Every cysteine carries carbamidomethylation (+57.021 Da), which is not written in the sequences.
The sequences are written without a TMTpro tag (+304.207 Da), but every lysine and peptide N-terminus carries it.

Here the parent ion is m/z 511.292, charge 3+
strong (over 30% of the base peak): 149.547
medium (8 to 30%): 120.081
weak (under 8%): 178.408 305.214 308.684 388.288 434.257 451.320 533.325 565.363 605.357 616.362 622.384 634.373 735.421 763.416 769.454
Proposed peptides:
* EVTEFGNK (confidence 0.99)
Molecular formula: C56[13C]14H112N12[15N]4O21
Theoretical neutral mass: 1530.8539 Da
Protein match: Prostaglandin E synthase 2 (PTGES2, Q9H7Z7)
Protein positions: 201-208
Species: Homo sapiens
Measured neutral mass: 1530.854 Da
Order taken from the database: none
Assignments: 451.320 (y1), 565.363 (y2), 622.384 (y3), 769.454 (y4), 434.257 (b1), 533.325 (b2), 634.373 (b3), 763.416 (b4), 605.357 (y3-NH3), 616.362 (b3-H2O), 735.421 (a4), 120.081 (imm. F), 305.214 (whole tag)

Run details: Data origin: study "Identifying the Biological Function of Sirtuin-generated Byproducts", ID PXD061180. Material from Homo sapiens was analysed. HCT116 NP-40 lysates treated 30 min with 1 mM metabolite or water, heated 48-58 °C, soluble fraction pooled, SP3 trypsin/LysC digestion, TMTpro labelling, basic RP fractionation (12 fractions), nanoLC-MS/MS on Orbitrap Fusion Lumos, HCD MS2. Recorded for this sample: strain: HCT116; material: cell lysate; extract: soluble fraction after 48-58 °C heat gradient; multiplexed treatments: water control, O-acetyl-ADP-ribose, ADP-ribose, nicotinamide, NAD, AMP (1 mM each). The proteins underwent trypsin digestion. How were the spectra acquired? On Orbitrap Fusion Lumos, using HCD.